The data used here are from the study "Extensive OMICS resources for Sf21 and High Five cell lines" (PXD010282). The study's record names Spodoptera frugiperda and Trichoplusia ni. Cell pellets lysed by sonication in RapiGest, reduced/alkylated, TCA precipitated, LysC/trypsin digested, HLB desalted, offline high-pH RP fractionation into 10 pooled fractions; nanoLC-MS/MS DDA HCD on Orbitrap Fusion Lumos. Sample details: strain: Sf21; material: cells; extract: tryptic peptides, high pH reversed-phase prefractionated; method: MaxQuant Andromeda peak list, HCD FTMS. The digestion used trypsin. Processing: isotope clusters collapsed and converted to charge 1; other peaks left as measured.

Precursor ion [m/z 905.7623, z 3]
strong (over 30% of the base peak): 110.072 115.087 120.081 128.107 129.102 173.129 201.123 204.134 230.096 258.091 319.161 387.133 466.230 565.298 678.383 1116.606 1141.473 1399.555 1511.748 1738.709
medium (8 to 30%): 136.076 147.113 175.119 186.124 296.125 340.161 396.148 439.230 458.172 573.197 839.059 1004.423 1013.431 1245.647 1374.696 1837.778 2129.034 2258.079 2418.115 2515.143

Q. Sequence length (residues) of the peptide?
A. It contains 24 residues.

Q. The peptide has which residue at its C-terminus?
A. It is lysine (K).

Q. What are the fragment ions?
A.
y1 +K	147.11
y2 +G	204.13
y3 +D	319.16
y4 +F	466.23
y5 +V	565.30
y6 +L	678.38
y10	1116.61
y11 +E	1245.65
y12 +E	1374.70
y13 +H	1511.75
y19	2129.03
y20 +E	2258.08
y21 +C[Carbamidomethyl]	2418.12
y22 +P	2515.14
y22+++	839.06
b2 +VT	201.12
y1-H2O	129.10
y2-H2O	186.12
a2	173.13
internal-PC[Carbamidomethyl]-CO	230.10
internal-PC[Carbamidomethyl]	258.09
internal-PNQ	340.16
internal-PC[Carbamidomethyl]E	387.13
internal-HEE	396.15
internal-PNQV	439.23
internal-PC[Carbamidomethyl]EA	458.17
internal-PC[Carbamidomethyl]EAD	573.20
imm. H	110.07
imm. F	120.08

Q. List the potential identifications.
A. VTPC[Carbamidomethyl]EADNFAVHEEPNQVLVFDGK
Confidence: very strong